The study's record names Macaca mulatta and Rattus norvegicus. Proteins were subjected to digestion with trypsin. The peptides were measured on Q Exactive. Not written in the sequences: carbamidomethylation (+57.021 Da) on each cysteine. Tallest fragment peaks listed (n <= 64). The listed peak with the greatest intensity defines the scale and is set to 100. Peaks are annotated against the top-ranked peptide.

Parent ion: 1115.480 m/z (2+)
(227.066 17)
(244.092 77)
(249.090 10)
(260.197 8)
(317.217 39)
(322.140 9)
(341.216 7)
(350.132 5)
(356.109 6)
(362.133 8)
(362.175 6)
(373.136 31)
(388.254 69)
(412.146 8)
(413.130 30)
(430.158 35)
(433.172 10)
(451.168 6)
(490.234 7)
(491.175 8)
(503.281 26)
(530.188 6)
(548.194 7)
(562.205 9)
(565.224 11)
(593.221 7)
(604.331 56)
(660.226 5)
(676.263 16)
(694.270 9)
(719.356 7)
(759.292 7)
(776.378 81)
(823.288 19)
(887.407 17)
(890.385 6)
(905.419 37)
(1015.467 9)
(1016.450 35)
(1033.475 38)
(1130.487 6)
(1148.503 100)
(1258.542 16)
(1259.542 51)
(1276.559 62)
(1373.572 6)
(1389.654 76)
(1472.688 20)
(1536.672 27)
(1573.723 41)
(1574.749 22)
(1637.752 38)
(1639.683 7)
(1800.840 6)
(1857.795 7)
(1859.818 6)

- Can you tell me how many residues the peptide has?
  The peptide is 20 residues long.

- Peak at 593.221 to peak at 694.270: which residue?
  A gap of 101.049 fits threonine (T), residue mass 101.048.

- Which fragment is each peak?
  260.197 y2 +LK, 317.217 y3 +G, 388.254 y4 +A, 503.281 y5 +D, 604.331 y6 +T, 719.356 y7 +D, 776.378 y8 +G, 905.419 y9 +E, 1033.475 y10 +Q, 1148.503 y11 +D, 1276.559 y12 +Q, 1389.654 y13 +L, 1536.672 y14 +M(+15.99), 1637.752 y15 +T, 1857.795 y17 +GY, 244.092 b2 +DQ, 373.136 b3 +E, 430.158 b4 +G, 593.221 b5 +Y, 694.270 b6 +T, 887.407 y9-H2O, 1015.467 y10-H2O, 1016.450 y10-NH3, 1130.487 y11-H2O, 1258.542 y12-H2O, 1259.542 y12-NH3, 1472.688 y14-CH4SO, 1573.723 y15-CH4SO, 227.066 b2-NH3, 356.109 b3-NH3, 412.146 b4-H2O, 413.130 b4-NH3, 676.263 b6-H2O, 823.288 b7-H2O, 890.385 b8-CH4SO, 565.224 a5, 249.090 int. TM(+15.99), 322.140 int. GYT, 350.132 int. EGY, 362.175 int. TM(+15.99)L, 490.234 int. TM(+15.99)LQ

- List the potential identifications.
  DQEGYTM(+15.99)LQDQEGDTDAGLK, 99%

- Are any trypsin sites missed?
  No.